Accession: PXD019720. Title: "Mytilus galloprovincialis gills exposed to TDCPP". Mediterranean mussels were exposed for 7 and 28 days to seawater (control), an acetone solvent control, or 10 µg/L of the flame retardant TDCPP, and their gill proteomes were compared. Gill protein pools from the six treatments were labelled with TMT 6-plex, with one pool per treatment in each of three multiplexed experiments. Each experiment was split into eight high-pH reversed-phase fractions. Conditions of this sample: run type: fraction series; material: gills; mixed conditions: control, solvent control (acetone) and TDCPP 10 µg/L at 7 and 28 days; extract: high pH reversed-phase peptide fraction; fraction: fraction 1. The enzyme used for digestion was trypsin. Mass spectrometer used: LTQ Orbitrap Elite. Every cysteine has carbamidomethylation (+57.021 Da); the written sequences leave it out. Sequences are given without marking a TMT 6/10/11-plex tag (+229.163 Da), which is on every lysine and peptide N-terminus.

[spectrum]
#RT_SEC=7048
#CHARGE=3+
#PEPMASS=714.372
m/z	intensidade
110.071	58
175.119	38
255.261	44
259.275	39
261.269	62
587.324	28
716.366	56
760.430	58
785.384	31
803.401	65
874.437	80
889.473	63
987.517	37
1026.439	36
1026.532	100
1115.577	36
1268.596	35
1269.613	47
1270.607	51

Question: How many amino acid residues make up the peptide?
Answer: 17 residues.

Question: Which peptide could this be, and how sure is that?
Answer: DLEESALQHEAQVSSLR
ID confidence: 99%

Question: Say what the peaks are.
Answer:
110.071 Imm-H
175.119 y1
587.324 b3
716.366 b4
760.430 y7
785.384 b5-18
803.401 b5
874.437 b6
889.473 y8
987.517 b7
1026.532 y9
1115.577 b8

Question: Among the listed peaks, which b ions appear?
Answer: b3, b4, b5, b6, b7 and b8.

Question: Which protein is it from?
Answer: Myosin heavy chain 6/7 (MGAL_10B042719, A0A8B6H7X6), residues 2767 to 2783.

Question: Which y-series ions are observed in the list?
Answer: y1, y7, y8 and y9.